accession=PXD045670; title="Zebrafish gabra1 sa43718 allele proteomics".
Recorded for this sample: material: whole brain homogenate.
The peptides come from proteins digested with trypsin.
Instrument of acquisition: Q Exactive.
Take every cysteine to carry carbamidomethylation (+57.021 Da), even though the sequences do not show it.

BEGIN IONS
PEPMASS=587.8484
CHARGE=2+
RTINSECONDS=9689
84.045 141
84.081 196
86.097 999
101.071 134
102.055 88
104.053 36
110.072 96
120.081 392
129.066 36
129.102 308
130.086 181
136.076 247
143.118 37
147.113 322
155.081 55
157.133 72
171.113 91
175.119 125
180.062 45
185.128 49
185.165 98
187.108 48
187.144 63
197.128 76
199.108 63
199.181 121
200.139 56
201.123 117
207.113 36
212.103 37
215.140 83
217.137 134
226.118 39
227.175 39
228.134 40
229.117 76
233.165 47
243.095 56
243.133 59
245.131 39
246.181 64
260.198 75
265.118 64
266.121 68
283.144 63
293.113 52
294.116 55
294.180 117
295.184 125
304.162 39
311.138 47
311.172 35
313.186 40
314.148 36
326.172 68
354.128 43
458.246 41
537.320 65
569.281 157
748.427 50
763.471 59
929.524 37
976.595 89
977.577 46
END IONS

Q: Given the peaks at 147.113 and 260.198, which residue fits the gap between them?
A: The observed gap, 113.085, agrees with the residue mass of leucine or isoleucine (L/I), 113.084.

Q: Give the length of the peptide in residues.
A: Residue count: 11.

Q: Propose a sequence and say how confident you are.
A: TPGGVYLNLLK
P(correct): 99%

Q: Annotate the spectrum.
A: imm K-NH3 = 84.081 | imm L/I = 86.097 | y1-H2O = 129.102 | y1-NH3 = 130.086 | imm Y = 136.076 | y1 = 147.113 | a2 = 171.113 | b2 = 199.108 | int. PGG = 212.103 | a3 = 228.134 | y2 = 260.198 | int. PGGV = 311.172 | y10++ = 537.320 | y6 = 763.471

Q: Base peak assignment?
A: The peak at m/z 86.097 is the ion imm L/I, which here means the immonium ion of leucine or isoleucine.